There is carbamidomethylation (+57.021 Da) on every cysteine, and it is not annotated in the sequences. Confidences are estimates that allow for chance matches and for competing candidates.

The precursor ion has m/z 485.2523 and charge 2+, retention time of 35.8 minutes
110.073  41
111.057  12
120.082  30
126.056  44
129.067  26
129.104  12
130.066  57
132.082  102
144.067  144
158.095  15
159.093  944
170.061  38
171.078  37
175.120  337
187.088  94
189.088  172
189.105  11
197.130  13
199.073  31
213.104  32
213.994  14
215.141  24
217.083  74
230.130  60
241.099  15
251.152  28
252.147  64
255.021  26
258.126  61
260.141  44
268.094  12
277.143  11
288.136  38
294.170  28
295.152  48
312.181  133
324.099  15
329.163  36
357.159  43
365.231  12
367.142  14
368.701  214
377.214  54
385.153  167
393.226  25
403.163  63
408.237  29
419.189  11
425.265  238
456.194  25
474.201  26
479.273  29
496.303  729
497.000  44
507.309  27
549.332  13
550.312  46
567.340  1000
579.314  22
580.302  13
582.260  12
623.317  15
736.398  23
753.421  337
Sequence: DTWAALHR
Confidence: confident, 99%
Alternative assignments: none
Formula: C43H64N14O12
Error: +7.5 ppm
Protein: Dysbindin (DTNBP1, Q96EV8)
Species: Homo sapiens
Precursor neutral mass: 968.490 Da
Order not fixed by the main ion series: D1-T2
Assigned peaks: [(110.073, "immonium H"), (158.095, "y1-NH3+"), (159.093, "immonium W"), (175.120, "y1+"), (189.088, "a2+"), (199.073, "b2-H2O+"), (217.083, "b2+"), (230.130, "int WA-CO"), (251.152, "int LH"), (258.126, "int WA"), (260.141, "int TW-CO"), (288.136, "int TW"), (294.170, "y2-H2O+"), (295.152, "y2-NH3+"), (312.181, "y2+"), (329.163, "int WAA"), (368.701, "y6-NH3++"), (377.214, "y6++"), (385.153, "b3-H2O+"), (393.226, "int AALH"), (403.163, "b3+"), (408.237, "y3-NH3+"), (425.265, "y3+"), (456.194, "b4-H2O+"), (474.201, "b4+"), (479.273, "y4-NH3+"), (496.303, "y4+"), (550.312, "y5-NH3+"), (567.340, "y5+"), (736.398, "y6-NH3+"), (753.421, "y6+")]

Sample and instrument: The sample was prepared from Homo sapiens. The spectra were recorded with HCD fragmentation.